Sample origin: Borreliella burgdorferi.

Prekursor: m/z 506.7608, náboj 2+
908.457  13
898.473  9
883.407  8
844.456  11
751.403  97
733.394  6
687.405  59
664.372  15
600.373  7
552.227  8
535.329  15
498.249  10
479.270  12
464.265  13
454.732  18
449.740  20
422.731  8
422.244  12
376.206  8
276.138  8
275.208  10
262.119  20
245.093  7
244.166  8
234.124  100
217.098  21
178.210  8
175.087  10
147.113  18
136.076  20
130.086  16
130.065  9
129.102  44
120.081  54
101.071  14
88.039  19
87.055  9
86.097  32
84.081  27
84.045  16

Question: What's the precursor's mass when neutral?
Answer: (m/z − 1.00728) × 2 = 1011.507 Da.

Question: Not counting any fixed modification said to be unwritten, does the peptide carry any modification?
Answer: Yes: oxidation on M6.

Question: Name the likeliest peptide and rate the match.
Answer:
1. NFSEIM[Oxidation]KK (prob. 0.99)

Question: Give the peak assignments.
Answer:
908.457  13 none
898.473  9 y7
883.407  8 none
844.456  11 none
751.403  97 y6
733.394  6 y6-H2O
687.405  59 y6-CH4SO
664.372  15 y5
600.373  7 y5-CH4SO
552.227  8 none
535.329  15 y4
498.249  10 precursor-NH3++
479.270  12 none
464.265  13 none
454.732  18 none
449.740  20 y7++
422.731  8 none
422.244  12 y3
376.206  8 y6++
276.138  8 internal-M[Oxidation]K
275.208  10 y2
262.119  20 b2
245.093  7 b2-NH3
244.166  8 none
234.124  100 a2
217.098  21 none
178.210  8 none
175.087  10 none
147.113  18 y1
136.076  20 none
130.086  16 y1-NH3
130.065  9 none
129.102  44 y1-H2O
120.081  54 imm F
101.071  14 none
88.039  19 none
87.055  9 a1
86.097  32 imm L/I
84.081  27 imm K-NH3
84.045  16 imm E-H2O

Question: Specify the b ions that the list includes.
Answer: b2.

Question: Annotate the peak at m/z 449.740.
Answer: The peak at m/z 449.740 is the ion y7++, which here means the last 7 residues (FSEIMKK), charge 2+.